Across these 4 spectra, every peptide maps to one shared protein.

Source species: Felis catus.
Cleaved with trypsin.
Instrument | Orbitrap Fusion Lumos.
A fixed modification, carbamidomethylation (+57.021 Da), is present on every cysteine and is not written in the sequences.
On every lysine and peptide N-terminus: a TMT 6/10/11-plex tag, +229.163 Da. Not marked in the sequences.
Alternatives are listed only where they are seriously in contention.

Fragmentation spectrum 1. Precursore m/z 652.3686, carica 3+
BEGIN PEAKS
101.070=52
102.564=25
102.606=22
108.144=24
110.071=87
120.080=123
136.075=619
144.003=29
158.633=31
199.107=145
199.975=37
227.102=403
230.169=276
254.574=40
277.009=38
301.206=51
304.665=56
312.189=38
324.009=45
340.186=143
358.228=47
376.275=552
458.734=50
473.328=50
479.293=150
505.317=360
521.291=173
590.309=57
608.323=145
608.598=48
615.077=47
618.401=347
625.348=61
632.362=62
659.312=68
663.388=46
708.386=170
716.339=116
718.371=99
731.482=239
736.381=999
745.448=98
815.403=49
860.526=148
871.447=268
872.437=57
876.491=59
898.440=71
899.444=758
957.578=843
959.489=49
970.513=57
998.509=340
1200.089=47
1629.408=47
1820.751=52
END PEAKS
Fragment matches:
| m/z | ion |
|---|---|
| 376.275 | y1 +K |
| 505.317 | y2 +E |
| 618.401 | y3 +L |
| 731.482 | y4 +I |
| 860.526 | y5 +E |
| 957.578 | y6 +P |
| 479.293 | y6++ |
| 301.206 | b1 +A |
| 358.228 | b2 +G |
| 521.291 | b3 +Y |
| 608.323 | b4 +S |
| 736.381 | b5 +Q |
| 899.444 | b6 +Y |
| 998.509 | b7 +V |
| 590.309 | b4-H2O |
| 718.371 | b5-H2O |
| 708.386 | a5 |
| 871.447 | a6 |
| 970.513 | a7 |
| 199.107 | internal-PE-CO |
| 227.102 | internal-PE |
| 340.186 | internal-PEI |
| 101.070 | immonium Q |
| 136.075 | immonium Y |
| 230.169 | cleaved tag |
First choice: AGYSQYVPEILEK - secure

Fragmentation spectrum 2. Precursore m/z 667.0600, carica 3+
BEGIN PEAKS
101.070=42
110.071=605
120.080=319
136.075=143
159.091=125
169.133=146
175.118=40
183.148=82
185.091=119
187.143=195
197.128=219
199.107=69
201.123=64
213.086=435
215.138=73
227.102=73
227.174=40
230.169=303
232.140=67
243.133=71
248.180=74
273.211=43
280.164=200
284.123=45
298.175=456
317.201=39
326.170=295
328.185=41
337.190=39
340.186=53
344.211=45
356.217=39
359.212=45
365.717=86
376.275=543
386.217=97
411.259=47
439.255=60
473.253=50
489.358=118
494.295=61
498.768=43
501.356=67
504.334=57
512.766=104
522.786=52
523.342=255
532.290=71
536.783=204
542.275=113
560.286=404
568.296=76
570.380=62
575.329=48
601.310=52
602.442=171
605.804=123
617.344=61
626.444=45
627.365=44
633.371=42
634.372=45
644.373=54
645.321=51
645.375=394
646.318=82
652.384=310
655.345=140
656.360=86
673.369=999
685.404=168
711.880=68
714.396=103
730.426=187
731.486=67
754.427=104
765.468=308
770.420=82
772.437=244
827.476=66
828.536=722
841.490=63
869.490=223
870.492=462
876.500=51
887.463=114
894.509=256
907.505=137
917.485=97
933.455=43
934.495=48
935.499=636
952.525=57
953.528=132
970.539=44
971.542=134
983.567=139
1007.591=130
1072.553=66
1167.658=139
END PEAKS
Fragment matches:
| m/z | ion |
|---|---|
| 376.275 | y1 +K |
| 489.358 | y2 +I |
| 602.442 | y3 +L |
| 731.486 | y4 +E |
| 828.536 | y5 +P |
| 344.211 | b1 +N |
| 570.380 | b3 +LL |
| 685.404 | b4 +D |
| 772.437 | b5 +S |
| 935.499 | b6 +Y |
| 1072.553 | b7 +H |
| 536.783 | b7++ |
| 754.427 | b5-H2O |
| 917.485 | b6-H2O |
| 907.505 | a6 |
| 326.170 | internal-VPE |
| 340.186 | internal-PEL |
| 356.217 | internal-ELI |
| 439.255 | internal-VPEL |
| 110.071 | immonium H |
| 136.075 | immonium Y |
| 230.169 | cleaved tag |
First choice: NLLDSYHVPELIK - secure

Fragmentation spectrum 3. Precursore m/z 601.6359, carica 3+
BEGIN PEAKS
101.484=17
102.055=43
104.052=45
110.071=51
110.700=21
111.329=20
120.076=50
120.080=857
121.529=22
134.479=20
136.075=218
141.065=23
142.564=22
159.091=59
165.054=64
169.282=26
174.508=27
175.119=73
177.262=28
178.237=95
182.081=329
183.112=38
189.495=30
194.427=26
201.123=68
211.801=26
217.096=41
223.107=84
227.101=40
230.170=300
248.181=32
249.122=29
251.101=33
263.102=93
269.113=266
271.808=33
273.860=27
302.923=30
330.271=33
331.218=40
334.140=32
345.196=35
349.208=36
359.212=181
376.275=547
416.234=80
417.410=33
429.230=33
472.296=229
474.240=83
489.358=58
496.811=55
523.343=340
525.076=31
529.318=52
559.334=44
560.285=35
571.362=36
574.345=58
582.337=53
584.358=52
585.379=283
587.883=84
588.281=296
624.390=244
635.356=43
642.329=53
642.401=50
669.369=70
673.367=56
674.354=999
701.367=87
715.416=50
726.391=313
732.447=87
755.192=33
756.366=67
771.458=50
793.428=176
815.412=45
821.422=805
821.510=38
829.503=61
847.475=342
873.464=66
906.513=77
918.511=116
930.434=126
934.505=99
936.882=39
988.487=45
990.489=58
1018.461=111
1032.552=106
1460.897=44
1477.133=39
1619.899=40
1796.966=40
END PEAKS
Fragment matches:
| m/z | ion |
|---|---|
| 175.119 | y1 +R |
| 582.337 | y4 +FFL |
| 669.369 | y5 +S |
| 726.391 | y6 +G |
| 873.464 | y7 +F |
| 988.487 | y8 +D |
| 359.212 | b1 +E |
| 474.240 | b2 +D |
| 588.281 | b3 +N |
| 701.367 | b4 +L |
| 815.412 | b5 +N |
| 930.434 | b6 +D |
| 331.218 | a1 |
| 560.285 | a3 |
| 673.367 | a4 |
| 102.055 | immonium E |
| 120.080 | immonium F |
| 230.170 | cleaved tag |
First choice: EDNLNDFGSFFLR - secure

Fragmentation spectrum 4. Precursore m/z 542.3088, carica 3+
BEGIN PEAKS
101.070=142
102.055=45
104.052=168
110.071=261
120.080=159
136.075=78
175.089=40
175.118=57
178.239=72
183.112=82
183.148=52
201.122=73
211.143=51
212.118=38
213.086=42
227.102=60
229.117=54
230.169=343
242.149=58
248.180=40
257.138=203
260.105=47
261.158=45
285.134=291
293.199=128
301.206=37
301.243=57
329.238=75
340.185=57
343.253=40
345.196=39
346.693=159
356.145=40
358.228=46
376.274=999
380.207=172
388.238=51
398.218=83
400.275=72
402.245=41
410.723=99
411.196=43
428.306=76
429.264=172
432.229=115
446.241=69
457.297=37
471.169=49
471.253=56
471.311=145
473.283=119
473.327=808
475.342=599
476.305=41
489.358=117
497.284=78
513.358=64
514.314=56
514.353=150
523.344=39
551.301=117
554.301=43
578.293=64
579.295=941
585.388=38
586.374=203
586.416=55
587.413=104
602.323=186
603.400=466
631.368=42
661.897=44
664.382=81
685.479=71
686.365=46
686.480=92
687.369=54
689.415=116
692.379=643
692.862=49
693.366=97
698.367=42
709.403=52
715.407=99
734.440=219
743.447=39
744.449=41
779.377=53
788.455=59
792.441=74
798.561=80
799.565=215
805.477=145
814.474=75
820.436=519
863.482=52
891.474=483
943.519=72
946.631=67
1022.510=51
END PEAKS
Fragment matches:
| m/z | ion |
|---|---|
| 376.274 | y1 +K |
| 475.342 | y2 +V |
| 603.400 | y3 +Q |
| 734.440 | y4 +M |
| 805.477 | y5 +A |
| 345.196 | b1 +D |
| 432.229 | b2 +S |
| 579.295 | b3 +F |
| 692.379 | b4 +L |
| 820.436 | b5 +Q |
| 891.474 | b6 +A |
| 1022.510 | b7 +M |
| 585.388 | y3-H2O |
| 586.374 | y3-NH3 |
| 788.455 | y5-NH3 |
| 551.301 | a3 |
| 664.382 | a4 |
| 792.441 | a5 |
| 863.482 | a6 |
| 242.149 | internal-LQ |
| 260.105 | internal-MQ |
| 261.158 | internal-FL |
| 101.070 | immonium Q |
| 104.052 | immonium M |
| 120.080 | immonium F |
| 230.169 | cleaved tag |
First choice: DSFLQAMQVK - secure

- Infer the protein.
  PROP1-like PPR domain-containing protein (LRPPRC, A0ABI7XU63).

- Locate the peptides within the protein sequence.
  AGYSQYVPEILEK (315-327), EDNLNDFGSFFLR (366-378), NLLDSYHVPELIK (638-650), DSFLQAMQVK (1091-1100).

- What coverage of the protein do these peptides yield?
  49 of 1404 residues; coverage 3%.